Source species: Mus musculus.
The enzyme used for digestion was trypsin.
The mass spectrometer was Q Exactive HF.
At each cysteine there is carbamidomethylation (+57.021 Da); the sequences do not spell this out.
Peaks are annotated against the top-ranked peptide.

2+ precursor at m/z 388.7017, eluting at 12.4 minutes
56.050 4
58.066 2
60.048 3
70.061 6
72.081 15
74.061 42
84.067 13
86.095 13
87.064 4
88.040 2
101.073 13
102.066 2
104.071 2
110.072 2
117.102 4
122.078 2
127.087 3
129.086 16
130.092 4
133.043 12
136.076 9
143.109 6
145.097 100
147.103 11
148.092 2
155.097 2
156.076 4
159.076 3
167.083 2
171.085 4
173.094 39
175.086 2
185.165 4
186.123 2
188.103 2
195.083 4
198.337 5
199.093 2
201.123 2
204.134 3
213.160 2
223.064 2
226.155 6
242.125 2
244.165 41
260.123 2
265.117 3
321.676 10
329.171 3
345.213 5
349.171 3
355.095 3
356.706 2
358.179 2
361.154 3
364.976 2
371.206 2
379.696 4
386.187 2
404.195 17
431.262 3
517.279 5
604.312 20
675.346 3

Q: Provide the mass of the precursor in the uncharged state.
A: The m/z less the proton mass (1.00728), all multiplied by 2, is 775.389 Da.

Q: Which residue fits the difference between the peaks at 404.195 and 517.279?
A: The gap equals 113.084 and corresponds to leucine or isoleucine (L/I), which has a residue mass of 113.084.

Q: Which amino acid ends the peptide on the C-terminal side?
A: Lysine (K)

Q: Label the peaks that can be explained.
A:
74.061 a1
86.095 immonium L/I
133.043 immonium C(cam)
145.097 a2
159.076 int AS
173.094 b2
201.123 int SL
226.155 y2-H2O
244.165 y2
260.123 b3
329.171 y6-H2O(2+)
361.154 int SLC
379.696 prec-H2O(2+)
386.187 y3-H2O
404.195 y3
517.279 y4
604.312 y5
675.346 y6

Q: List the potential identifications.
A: TASLCPK (prob. 0.95)

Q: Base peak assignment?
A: The peak at m/z 145.097 is a2: the first 2 residues (TA), charge 1+, minus CO.

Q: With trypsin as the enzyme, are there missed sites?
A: No missed sites.

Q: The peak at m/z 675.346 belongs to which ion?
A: m/z 675.346 is identified as y6, representing the last 6 residues (ASLCPK), charge 1+.

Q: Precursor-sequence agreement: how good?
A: The m/z should be 388.7022 in theory, so the error is -1.3 ppm.